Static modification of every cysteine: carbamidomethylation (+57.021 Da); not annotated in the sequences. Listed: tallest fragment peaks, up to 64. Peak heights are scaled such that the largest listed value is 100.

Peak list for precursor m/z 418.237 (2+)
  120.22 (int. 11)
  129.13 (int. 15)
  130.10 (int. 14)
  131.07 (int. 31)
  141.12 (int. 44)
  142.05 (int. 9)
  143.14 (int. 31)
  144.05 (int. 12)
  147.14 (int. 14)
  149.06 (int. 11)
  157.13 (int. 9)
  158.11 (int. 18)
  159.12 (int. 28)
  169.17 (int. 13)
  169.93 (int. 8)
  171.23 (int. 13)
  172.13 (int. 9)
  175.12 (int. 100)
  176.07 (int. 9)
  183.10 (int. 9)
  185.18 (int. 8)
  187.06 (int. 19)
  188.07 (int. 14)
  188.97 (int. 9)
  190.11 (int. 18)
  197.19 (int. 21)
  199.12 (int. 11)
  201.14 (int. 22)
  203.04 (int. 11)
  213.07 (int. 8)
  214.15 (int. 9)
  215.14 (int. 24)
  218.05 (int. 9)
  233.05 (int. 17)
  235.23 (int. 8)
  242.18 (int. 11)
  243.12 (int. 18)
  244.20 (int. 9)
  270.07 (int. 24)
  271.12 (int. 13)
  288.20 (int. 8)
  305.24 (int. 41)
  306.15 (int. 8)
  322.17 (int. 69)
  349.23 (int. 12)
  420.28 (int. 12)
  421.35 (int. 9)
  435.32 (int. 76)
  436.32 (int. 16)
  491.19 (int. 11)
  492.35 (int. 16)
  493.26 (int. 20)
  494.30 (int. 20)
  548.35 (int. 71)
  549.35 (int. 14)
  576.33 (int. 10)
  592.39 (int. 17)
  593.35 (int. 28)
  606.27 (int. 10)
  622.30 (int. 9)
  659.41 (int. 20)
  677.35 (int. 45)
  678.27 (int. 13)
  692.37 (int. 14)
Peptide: GTELIFR (prob. 99%)
Molecular formula: C38H62N10O11; Taxon: Mycolicibacterium smegmatis; Neutral mass: 834.459 Da; Order taken from the database: G1-T2
Fragment annotation:
- 175.12: y1
- 435.32: y3
- 548.35: y4
- 322.17: y2
- 677.35: y5
- 141.12: b2-18
- 131.07: a2
- 159.12: b2
- 270.07: b3-18
- 659.41: y5-18
- 158.11: y1-17
- 436.32: y3 13C
- 549.35: y4 13C
- 678.27: y5 13C
- 120.22: imm(F)
- 157.13: y1-18
- 288.20: b3

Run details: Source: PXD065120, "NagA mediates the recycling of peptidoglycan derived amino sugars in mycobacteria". Source species: Mycolicibacterium smegmatis. Recorded for this sample: material: whole cells; medium: Middlebrook 7H9; time: mid-exponential phase (OD600 0.8); genotype: nagA deletion mutant. enzyme=trypsin. The peptides were measured on Orbitrap Fusion. MS2 resolution: low (0.5 m/z tolerance).